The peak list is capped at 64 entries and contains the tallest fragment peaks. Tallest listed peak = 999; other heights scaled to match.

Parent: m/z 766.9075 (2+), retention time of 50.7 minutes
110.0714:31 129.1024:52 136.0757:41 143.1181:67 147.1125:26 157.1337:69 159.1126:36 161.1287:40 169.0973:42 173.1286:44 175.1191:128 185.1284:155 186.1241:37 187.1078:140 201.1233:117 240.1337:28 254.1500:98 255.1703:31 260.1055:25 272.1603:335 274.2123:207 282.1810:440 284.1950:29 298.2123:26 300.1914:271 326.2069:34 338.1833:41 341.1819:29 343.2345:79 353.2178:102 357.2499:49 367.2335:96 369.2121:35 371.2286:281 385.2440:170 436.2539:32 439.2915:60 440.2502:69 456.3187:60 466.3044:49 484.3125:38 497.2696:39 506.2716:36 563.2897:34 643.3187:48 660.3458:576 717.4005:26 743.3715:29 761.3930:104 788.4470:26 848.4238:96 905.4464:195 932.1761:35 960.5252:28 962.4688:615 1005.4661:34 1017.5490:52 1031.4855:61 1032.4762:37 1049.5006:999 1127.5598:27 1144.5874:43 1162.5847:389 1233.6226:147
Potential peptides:
- VSLALSGGSTPGPAYR (99%)
Formula: C67H109N19O22; Matched intensity: 82%; Cleavages seen: 13 of 15; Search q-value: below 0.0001; Protein's organism: Myxococcus xanthus; Neutral mass: 1531.800 Da; Residues whose order the peaks leave open: V1-S2, P13-A14
Fragment ions:
mz,ion
175.12,y1
338.18,y2
506.27,y4
563.29,y5
660.35,y6
761.39,y7
848.42,y8
905.45,y9
962.47,y10
1049.50,y11
1162.58,y12
1233.62,y13
187.11,b2
300.19,b3
371.23,b4
484.31,b5
643.32,y6-NH3
1031.49,y11-H2O
1032.48,y11-NH3
169.10,b2-H2O
282.18,b3-H2O
353.22,b4-H2O
466.30,b5-H2O
159.11,a2
343.23,a4
456.32,a5
157.13,internal-LA-CO
173.13,internal-SL-CO
185.13,internal-LA
201.12,internal-SL
254.15,internal-SLA-H2O
272.16,internal-SLA
298.21,internal-LAL
385.24,internal-SLAL
136.08,imm. Y

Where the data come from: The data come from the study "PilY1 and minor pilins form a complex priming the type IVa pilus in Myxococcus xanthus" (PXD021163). Sample: Myxococcus xanthus DK 1622. Sample conditions: strain: DK1622 derivative. For digestion, trypsin was used. Mass spectrometer: Q Exactive.